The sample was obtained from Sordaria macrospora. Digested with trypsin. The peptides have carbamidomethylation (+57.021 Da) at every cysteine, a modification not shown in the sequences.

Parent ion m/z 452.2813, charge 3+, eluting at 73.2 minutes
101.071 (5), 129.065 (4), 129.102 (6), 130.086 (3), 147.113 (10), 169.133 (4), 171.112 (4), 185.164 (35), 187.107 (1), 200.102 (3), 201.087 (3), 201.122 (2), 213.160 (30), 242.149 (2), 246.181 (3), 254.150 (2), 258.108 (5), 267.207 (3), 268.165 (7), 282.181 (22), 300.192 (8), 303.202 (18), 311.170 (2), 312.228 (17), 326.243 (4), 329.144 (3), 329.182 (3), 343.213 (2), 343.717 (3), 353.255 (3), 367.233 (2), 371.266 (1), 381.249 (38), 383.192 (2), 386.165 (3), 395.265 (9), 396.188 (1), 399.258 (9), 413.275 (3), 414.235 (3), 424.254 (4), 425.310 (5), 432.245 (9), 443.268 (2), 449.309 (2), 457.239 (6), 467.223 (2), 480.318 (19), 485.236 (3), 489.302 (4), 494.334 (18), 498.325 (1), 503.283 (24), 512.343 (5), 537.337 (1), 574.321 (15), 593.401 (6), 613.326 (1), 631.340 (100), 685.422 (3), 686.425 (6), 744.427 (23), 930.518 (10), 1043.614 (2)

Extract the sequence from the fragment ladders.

A neutral mass of 1353.822 Da follows from the precursor at m/z 452.2813 with charge 3+.

Reading from the C-terminal end, the y series starts at water plus a proton (19.018):
y1 147.113: +128.095 = K
y2 246.181: +99.068 = V
y3 303.202: +57.021 = G
y4 432.245: +129.043 = E
y5 503.283: +71.038 = A
y6 574.321: +71.038 = A
y7 631.340: +57.019 = G
y8 744.427: +113.087 = L/I
y? 930.518: +186.091 = possibly W, or S + V
y? 1043.614: +113.096 = L/I
Remaining mass between the last y ion and MH+: 311.22 = residues left unassigned

From a start of one proton (1.007), the b ions read from the N-terminal end:
b2 213.160: +212.153 = possibly L/I + V
b3 312.228: +99.068 = V
b4 425.310: +113.082 = L/I
b5 512.343: +87.033 = S

b 512.343 plus y 744.427 differs from the neutral mass plus two protons by 99.07 = V

Combined: [212.153 Da]VLSVLGAAEGVK. These steps give only the mass of each gap. Any L could be I.

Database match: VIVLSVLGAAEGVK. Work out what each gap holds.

212.153 = VI (calculated 212.152)
The whole peptide comes to 1353.823 Da, against 1353.822 measured.

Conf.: 99%
Fragment assignments: 631.34 [y7], 185.16 [a2], 213.16 [b2], 503.28 [y5], 744.43 [y8], 282.18 [internal VLS-18], 494.33 [b5-18], 303.20 [y3], 312.23 [b3], 574.32 [y6], 930.52 [y10], 147.11 [y1], 432.25 [y4], 399.26 [internal VLSV], 300.19 [internal VLS], 593.40 [b6-18], 129.10 [y1-18], 512.34 [b5], 101.07 [internal GA-28], 258.11 [internal AEG], 425.31 [b4], 129.07 [internal GA], 171.11 [internal LG], 326.24 [internal IVL], 414.24 [y4-18], 246.18 [y2], 413.28 [internal IVLS], 329.14 [internal GAAE], 201.09 [internal AE], 200.10 [internal GAA], 130.09 [y1-17], 242.15 [internal LGA], 201.12 [internal LS], 1043.61 [y11], 613.33 [y7-18], 187.11 [internal SV]